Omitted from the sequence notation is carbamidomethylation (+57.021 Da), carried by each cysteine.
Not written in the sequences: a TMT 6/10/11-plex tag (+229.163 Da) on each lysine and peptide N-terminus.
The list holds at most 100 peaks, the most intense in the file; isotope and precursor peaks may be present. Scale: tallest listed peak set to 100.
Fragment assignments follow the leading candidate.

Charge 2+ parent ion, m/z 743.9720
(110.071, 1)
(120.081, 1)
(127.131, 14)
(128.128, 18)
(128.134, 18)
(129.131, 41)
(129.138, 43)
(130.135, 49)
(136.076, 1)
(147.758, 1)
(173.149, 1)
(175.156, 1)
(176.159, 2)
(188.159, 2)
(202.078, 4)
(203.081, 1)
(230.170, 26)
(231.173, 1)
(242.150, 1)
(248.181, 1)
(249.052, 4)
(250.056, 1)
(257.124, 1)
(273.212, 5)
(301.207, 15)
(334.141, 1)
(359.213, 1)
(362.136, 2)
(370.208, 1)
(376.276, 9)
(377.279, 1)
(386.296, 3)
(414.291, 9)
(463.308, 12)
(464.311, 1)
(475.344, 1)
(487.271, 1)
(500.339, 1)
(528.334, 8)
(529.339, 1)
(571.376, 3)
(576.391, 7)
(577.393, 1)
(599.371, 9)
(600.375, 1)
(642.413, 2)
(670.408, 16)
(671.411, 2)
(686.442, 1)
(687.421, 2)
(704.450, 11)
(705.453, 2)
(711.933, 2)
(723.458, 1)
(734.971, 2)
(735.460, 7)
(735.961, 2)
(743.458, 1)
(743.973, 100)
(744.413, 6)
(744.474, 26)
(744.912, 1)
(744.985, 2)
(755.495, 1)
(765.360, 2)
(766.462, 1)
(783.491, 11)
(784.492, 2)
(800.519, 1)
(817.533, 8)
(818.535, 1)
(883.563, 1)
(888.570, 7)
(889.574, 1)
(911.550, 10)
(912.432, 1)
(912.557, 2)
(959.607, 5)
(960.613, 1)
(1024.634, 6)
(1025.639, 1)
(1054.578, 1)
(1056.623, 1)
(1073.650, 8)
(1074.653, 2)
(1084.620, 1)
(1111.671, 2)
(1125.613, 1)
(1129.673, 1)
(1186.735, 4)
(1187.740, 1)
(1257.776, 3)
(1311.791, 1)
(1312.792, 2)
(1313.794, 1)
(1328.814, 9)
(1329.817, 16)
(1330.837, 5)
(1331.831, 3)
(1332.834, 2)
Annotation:
376.276,y1 +K
463.308,y2 +S
576.391,y3 +I
704.450,y4 +Q
817.533,y5 +I
888.570,y6 +A
959.607,y7 +A
1073.650,y8 +N
1186.735,y9 +I
301.207,b1 +A
414.291,b2 +I
528.334,b3 +N
599.371,b4 +A
670.408,b5 +A
783.491,b6 +I
911.550,b7 +Q
1024.634,b8 +I
1111.671,b9 +S
686.442,y4-H2O
687.421,y4-NH3
1056.623,y8-NH3
766.462,b6-NH3
273.212,a1
386.296,a2
500.339,a3
571.376,a4
642.413,a5
755.495,a6
734.971,parent-H2O²⁺
735.460,parent-NH3²⁺
743.973,parent²⁺
242.150,internal IQ
257.124,internal NAA
370.208,internal INAA
230.170,cleaved tag
127.131,reporter ion
128.128,reporter ion
128.134,reporter ion
129.131,reporter ion
129.138,reporter ion
130.135,reporter ion
231.173,cleaved tag iso1
377.279,y1 iso1
464.311,y2 iso1
529.339,b3 iso1
577.393,y3 iso1
600.375,b4 iso1
671.411,b5 iso1
705.453,y4 iso1
735.961,parent-NH3²⁺ iso1
744.474,parent²⁺ iso1
784.492,b6 iso1
818.535,y5 iso1
889.574,y6 iso1
912.557,b7 iso1
960.613,y7 iso1
1025.639,b8 iso1
1074.653,y8 iso1
1187.740,y9 iso1
Ranking: {"AINAAIQISK": "firm"}
Chemical formula: C61[13C]8H121N15[15N]2O18
Mass error: +0.7 ppm
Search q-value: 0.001
Source protein: Glutamyl-tRNA reductase (hemA, A0A0N0ZV39)
Location: 147-156
Residues the ladder does not order: none

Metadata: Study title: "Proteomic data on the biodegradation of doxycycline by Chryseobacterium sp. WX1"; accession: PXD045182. The sample comes from Chryseobacterium sp. P567. Sample conditions: strain: WX1; material: cells; time: 24 h; medium: doxycycline degradation medium. The proteins were cleaved with trypsin. The fragmentation method was HCD, and the measurements were made on Orbitrap Exploris 480.